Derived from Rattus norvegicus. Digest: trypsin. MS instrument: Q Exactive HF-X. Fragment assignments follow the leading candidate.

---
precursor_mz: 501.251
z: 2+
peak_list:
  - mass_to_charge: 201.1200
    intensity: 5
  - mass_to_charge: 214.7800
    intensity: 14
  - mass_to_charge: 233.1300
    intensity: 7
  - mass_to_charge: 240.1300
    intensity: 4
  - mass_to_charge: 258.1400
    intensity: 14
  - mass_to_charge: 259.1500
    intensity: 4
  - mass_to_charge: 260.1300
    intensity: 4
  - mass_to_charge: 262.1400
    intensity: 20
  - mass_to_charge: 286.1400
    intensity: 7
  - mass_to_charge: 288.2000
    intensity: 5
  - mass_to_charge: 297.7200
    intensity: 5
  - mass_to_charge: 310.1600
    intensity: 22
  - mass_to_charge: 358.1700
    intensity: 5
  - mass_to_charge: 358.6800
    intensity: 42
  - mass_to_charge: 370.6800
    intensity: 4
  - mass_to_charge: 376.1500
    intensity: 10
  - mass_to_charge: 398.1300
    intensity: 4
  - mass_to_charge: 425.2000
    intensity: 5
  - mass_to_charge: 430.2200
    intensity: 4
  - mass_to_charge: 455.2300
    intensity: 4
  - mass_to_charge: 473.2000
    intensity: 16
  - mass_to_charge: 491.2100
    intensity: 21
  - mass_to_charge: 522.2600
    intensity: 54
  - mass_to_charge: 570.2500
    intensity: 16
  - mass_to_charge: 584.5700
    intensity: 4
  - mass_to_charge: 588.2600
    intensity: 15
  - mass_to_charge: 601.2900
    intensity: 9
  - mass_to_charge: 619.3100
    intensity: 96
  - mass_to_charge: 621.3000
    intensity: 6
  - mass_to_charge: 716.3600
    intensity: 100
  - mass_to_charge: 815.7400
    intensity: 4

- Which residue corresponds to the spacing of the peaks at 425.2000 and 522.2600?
  They sit 97.0600 apart, and that matches proline (P) (residue mass 97.0528).

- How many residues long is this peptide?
  Peptide length = 9 residues.

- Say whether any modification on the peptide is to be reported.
  No, none to report.

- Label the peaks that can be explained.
  262.1400 = y(2), 425.2000 = y(3), 522.2600 = y(4), 619.3100 = y(5), 310.1600 = y(5)^2+, 716.3600 = y(6), 358.6800 = y(6)^2+, 286.1400 = b(3), 601.2900 = y(5)-H2O, 258.1400 = a(3), 376.1500 = int(PYD), 455.2300 = int(PPPY), 473.2000 = int(PPYD)

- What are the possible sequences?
  DGIPPPYDK
Confidence: 0.99

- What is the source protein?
  Large ribosomal subunit protein uL13 (Rpl13a, P35427), residues 106 to 114; it is shared, with other genes numbering 3.

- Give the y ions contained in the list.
  y2, y3, y4, y5 and y6.

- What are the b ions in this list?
  b3.